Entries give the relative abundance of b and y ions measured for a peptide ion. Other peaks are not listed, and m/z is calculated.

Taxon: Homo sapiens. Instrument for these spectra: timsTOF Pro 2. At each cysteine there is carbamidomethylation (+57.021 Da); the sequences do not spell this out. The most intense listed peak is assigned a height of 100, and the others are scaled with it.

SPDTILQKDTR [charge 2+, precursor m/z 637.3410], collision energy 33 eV
276.167 100 y2
300.119 27 b3
391.194 12 y3
401.167 41 b4
514.251 68 b5
519.289 30 y4
627.335 41 b6
647.347 70 y5
755.393 53 b7
760.431 52 y6
873.515 62 y7
974.563 28 y8
998.515 66 b9
1089.590 34 y9

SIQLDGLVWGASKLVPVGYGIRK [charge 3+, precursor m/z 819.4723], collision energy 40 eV
329.182 76 b3
442.266 21 b4
445.266 97 y8^2+
473.319 21 y4
557.293 44 b5
614.314 31 b6
636.383 9 y5
658.906 11 y12^2+
678.370 41 b13^2+
693.404 39 y6
694.425 10 y13^2+
722.935 39 y14^2+
727.398 18 b7
784.446 11 b15^2+
792.473 30 y7
815.975 50 y15^2+
865.509 85 y16^2+
889.525 100 y8
922.051 21 y17^2+
950.562 21 y18^2+
988.594 20 y9
1008.075 51 y19^2+
1064.618 27 y20^2+
1101.678 19 y10
1128.647 29 y21^2+
1155.652 9 b22^2+
1444.863 10 y14
1468.816 10 b14
1630.943 25 y15

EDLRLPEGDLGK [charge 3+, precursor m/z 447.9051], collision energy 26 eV
204.134 52 y2
317.218 100 y3
358.185 40 y7^2+
432.245 60 y4
489.267 57 y5
492.777 37 y9^2+
514.262 27 b4
549.319 50 y10^2+
606.833 47 y11^2+
618.309 63 y6
627.346 35 b5
715.362 35 y7
1025.490 9 b9

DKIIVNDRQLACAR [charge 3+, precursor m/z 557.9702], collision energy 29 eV
244.129 10 b2
357.213 18 b3
437.737 30 y7^2+
470.297 15 b4
477.224 10 y4
552.272 31 y9^2+
590.308 12 y5
598.343 20 b10^2+
601.807 42 y10^2+
658.349 100 y11^2+
683.409 9 b6
714.891 26 y12^2+
718.366 22 y6
749.396 9 b13^2+
798.436 8 b7

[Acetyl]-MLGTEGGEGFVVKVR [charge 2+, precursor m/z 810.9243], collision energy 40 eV
274.187 52 y2
287.142 68 b2
344.164 96 b3
402.282 9 y3
445.212 100 b4
501.351 33 y4
574.254 19 b5
600.419 49 y5
631.276 60 b6
688.297 19 b7
747.488 72 y6
804.509 58 y7
874.361 34 b9
933.552 18 y8
990.573 47 y9
1021.430 9 b10
1047.595 89 y10
1120.498 9 b11
1176.637 51 y11
1277.685 38 y12
1334.706 77 y13
1446.730 9 b14
1447.790 9 y14